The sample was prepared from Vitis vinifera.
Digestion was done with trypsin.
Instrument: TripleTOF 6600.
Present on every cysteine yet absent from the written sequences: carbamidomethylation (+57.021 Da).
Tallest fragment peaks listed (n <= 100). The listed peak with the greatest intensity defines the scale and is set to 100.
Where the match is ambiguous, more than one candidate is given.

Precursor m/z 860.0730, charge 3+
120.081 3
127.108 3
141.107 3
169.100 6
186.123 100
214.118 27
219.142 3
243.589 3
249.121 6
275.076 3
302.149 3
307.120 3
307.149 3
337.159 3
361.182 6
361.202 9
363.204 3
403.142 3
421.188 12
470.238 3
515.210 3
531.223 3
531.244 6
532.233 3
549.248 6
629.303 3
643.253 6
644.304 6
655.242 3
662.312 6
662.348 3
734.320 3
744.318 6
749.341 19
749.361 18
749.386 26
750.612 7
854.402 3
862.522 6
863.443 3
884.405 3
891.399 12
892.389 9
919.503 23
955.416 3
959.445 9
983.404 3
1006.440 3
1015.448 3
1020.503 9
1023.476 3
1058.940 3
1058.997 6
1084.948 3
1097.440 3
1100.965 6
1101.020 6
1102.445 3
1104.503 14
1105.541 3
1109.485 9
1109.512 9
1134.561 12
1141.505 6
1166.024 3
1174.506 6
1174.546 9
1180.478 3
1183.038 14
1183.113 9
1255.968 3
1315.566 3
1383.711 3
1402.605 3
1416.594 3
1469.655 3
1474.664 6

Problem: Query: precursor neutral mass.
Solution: Subtract 1.00728 from the m/z and multiply the result by 3: 2577.197 Da.

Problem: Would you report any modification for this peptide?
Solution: Modifications to report: none.

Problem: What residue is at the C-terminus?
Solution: Lysine, written K.

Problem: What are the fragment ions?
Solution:
* 307.149 = y2+ +CK
* 421.188 = y3+ +N
* 549.248 = y4+ +Q
* 662.312 = y5+ +I
* 749.361 = y6+ +S
* 919.503 = y8+ +GI
* 1020.503 = y9+ +T
* 1134.561 = y10+ +N
* 1474.664 = y13+ +PNE
* 959.445 = y17++
* 1023.476 = y18++ +Q
* 1058.997 = y19++ +A
* 1109.512 = y20++ +T
* 1183.038 = y21++ +F
* 214.118 = b2+ +NV
* 361.182 = b3+ +F
* 1104.503 = b10+
* 1315.566 = b12+ +PN
* 1015.448 = b19++
* 532.233 = y4-NH3+
* 1101.020 = y20-NH3++
* 1174.546 = y21-NH3++
* 644.304 = b6-NH3+
* 1006.440 = b19-H2O++
* 186.123 = a2+
* 854.402 = precursor-NH3+++
* 249.121 = int FT
* 275.076 = int NC
* 403.142 = int QNC
* 120.081 = F immonium

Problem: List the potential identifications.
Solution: NVFTAQGRDDPNENTGISIQNCK
Certainty: 99%

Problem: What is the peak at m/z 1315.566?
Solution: Peak at m/z 1315.566, assigned b12+: the first 12 residues (NVFTAQGRDDPN), charge 1+.

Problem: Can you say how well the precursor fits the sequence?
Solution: Theoretical m/z = 860.0699, thus error = +3.6 ppm.

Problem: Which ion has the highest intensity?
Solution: m/z 186.123 is labelled a2+, which refers to the first 2 residues (NV), charge 1+, minus CO.